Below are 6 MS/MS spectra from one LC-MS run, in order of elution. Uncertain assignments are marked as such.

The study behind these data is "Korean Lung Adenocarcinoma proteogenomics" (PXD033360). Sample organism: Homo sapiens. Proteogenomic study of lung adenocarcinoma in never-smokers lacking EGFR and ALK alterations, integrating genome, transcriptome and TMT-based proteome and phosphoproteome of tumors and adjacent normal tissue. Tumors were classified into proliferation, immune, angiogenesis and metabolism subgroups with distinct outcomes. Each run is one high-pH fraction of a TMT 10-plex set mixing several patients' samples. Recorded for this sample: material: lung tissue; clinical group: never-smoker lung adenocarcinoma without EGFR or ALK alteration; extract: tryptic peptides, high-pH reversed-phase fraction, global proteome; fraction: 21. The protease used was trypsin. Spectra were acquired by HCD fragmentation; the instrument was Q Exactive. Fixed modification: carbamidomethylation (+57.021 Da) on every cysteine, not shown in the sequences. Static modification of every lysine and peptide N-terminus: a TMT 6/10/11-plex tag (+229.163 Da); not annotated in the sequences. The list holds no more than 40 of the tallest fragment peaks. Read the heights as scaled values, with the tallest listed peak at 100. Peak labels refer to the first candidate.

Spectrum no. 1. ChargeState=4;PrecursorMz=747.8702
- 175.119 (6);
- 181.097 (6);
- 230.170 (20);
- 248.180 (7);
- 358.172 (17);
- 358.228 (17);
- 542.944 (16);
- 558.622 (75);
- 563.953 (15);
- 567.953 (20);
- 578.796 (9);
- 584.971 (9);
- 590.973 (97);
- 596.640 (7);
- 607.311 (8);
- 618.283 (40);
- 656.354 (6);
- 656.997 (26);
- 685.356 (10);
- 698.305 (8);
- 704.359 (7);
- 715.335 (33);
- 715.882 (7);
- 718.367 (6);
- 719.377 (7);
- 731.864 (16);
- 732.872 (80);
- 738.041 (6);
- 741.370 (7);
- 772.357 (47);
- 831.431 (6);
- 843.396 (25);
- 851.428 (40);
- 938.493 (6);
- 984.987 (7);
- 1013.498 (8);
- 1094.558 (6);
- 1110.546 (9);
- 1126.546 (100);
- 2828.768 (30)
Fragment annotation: y1 (175.119), intact tag (230.170), y7^2 (358.172), b1 (358.228), b10^2 (578.796), b11^2 (607.311), y6 (618.283), b5 (656.354), y7-NH3 (698.305), b13^2 (704.359), y7 (715.335), precursor-CH4SO^4 (731.864), b14^2 (732.872), y8 (772.357), y9 (843.396), y11 (1013.498), y12 (1126.546)
Sequences that fit:
#1 QGPSGASGERGPPGPM[Oxidation]GPP[Oxidation]GLAGPP[Oxidation]GESGR, probability 0.25
#2 QGPSGASGERGPPGP[Oxidation]MGPP[Oxidation]GLAGPP[Oxidation]GESGR, probability 0.05
#3 QGPSGASGERGPPGPMGP[Oxidation]P[Oxidation]GLAGPP[Oxidation]GESGR, probability 0.05
#4 something else, probability 0.65

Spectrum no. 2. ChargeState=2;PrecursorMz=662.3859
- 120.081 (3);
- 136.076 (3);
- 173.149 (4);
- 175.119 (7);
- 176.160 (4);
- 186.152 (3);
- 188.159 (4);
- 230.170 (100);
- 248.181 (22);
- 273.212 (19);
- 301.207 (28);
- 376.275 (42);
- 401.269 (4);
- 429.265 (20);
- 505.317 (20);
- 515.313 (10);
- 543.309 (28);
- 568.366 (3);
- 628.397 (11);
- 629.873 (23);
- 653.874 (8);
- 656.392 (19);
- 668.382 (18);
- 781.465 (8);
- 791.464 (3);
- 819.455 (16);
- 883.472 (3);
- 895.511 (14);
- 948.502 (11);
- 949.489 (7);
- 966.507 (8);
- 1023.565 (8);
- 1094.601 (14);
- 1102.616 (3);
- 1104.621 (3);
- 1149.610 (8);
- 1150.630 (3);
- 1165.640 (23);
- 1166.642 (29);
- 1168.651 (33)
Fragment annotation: immonium Y (136.076), intact tag (230.170), a1 (273.212), b1 (301.207), y1 (376.275), a2 (401.269), b2 (429.265), y2 (505.317), a3 (515.313), b3 (543.309), a4 (628.397), precursor-NH3^2 (653.874), b4 (656.392), y3 (668.382), y4 (781.465), a5 (791.464), b5 (819.455), y5 (895.511), b6 (948.502), y6 (1023.565)
Sequences that fit:
#1 AQNLYEK, probability 0.99
Mods: only the fixed ones
Bonds covered: 6 of 6
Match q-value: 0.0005
Protein: Apolipoprotein C-II (APOC2, P02655)
Termini: one end was not made by the enzyme

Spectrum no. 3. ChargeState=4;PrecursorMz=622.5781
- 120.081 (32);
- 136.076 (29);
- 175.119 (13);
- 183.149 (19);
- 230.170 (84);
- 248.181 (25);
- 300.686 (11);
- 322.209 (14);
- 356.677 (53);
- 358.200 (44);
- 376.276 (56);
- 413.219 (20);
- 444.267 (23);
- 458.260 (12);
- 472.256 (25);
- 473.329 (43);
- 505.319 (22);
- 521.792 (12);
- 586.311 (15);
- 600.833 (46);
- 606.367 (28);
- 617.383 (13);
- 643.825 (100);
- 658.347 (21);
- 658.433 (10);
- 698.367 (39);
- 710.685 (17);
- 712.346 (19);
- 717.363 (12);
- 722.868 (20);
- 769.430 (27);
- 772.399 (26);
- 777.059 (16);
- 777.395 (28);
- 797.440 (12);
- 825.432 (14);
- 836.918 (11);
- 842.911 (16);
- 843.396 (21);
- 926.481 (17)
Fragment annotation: immonium F (120.081), immonium Y (136.076), intact tag (230.170), b3^2 (300.686), b4^2 (358.200), y1 (376.276), b2 (444.267), b6^2 (472.256), y2 (505.319), b7^2 (521.792), b8^2 (586.311), y7^2 (600.833), y3 (606.367), b9^2 (643.825), y8^2 (658.347), b4-NH3 (698.367), b10^2 (717.363), y9^2 (722.868), y4 (769.430), y10^2 (772.399), b5-NH3 (797.440), y11^2 (836.918), b6-NH3 (926.481)
Sequences that fit:
#1 VDRDVEVEDFQRYTEK at M+1, probability 0.99
Mods: only the fixed ones
Bonds covered: 13 of 15
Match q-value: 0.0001
Protein: Laminin subunit alpha-4 (LAMA4, Q16363)

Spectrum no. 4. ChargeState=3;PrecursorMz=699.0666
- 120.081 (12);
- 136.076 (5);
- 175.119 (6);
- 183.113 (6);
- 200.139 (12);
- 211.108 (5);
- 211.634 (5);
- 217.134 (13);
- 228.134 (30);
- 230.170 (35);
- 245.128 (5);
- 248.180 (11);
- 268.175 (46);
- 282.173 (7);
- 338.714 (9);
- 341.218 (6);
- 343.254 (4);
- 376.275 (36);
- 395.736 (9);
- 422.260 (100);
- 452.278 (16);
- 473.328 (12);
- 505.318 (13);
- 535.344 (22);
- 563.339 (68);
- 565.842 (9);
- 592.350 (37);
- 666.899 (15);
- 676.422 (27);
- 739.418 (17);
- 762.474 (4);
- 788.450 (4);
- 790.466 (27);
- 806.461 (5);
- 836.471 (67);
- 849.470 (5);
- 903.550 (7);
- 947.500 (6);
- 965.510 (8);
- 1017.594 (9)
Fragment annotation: intact tag (230.170), y1 (376.275), y4^2 (395.736), y5^2 (452.278), y4 (790.466), y5 (903.550), y6 (1017.594)
Sequences that fit:
#1 KEDVM[Oxidation]NILDWK at M+1, probability 0.35
#2 something else, probability 0.65

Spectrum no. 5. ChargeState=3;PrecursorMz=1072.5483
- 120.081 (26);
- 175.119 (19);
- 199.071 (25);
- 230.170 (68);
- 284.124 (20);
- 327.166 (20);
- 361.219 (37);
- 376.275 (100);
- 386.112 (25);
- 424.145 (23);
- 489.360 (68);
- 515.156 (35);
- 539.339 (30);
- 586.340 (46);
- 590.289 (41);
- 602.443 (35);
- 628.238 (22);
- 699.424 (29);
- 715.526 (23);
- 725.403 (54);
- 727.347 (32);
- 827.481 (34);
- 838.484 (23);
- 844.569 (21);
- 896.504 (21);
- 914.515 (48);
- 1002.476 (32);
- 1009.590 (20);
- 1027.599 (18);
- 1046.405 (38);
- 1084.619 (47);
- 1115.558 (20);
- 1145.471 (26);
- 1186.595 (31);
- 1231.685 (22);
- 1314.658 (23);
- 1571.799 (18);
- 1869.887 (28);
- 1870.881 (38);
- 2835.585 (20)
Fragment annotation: immonium F (120.081), y1 (175.119), intact tag (230.170), int. GPE (284.124), y3 (361.219), b3 (586.340), y6 (590.289), b4 (699.424), y7 (727.347), b5 (827.481), b6-H2O (896.504), b6 (914.515), y9 (1002.476), b7-H2O (1009.590), b7 (1027.599), b8 (1084.619), y10 (1115.558), y11 (1186.595), b9 (1231.685), y12 (1314.658), y15 (1571.799)
Sequences that fit:
#1 VQELQSLGFGPEEGSLQALFQHGGDVSR at M+1, probability 0.99
Mods: only the fixed ones
Bonds covered: 16 of 27
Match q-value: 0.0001
Protein: E3 ubiquitin-protein ligase RNF31 (RNF31, Q96EP0)

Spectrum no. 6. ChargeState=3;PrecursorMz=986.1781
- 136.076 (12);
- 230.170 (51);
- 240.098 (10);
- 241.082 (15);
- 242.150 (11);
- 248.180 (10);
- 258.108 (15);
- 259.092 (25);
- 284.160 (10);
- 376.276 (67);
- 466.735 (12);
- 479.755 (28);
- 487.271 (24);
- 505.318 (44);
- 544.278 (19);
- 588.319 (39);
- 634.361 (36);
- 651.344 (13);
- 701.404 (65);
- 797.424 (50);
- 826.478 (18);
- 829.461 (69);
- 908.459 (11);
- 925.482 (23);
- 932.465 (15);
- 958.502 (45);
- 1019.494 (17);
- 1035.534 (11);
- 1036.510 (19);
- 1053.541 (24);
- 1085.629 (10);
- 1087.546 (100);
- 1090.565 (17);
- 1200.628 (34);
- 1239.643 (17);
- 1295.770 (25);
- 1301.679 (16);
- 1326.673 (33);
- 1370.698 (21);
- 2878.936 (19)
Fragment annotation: immonium Y (136.076), intact tag (230.170), int. QE-H2O (240.098), int. EE-H2O (241.082), int. LQ (242.150), int. QE (258.108), int. EE (259.092), y1 (376.276), b2 (487.271), y2 (505.318), b3 (588.319), y3 (634.361), b4 (701.404), y4 (797.424), b5 (829.461), y5-NH3 (908.459), y5 (925.482), b6 (958.502), y6-H2O (1035.534), y6-NH3 (1036.510), y6 (1053.541), b7 (1087.546), b8 (1200.628), y8 (1239.643), b9 (1301.679), y9 (1326.673), b10-H2O (1370.698)
Sequences that fit:
#1 QETLQEEITSLQSSVQQYEEK at M+1, probability 0.99
Mods: only the fixed ones
Bonds covered: 16 of 20
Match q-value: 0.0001
Protein: GRIP and coiled-coil domain-containing protein 2 (GCC2, Q8IWJ2)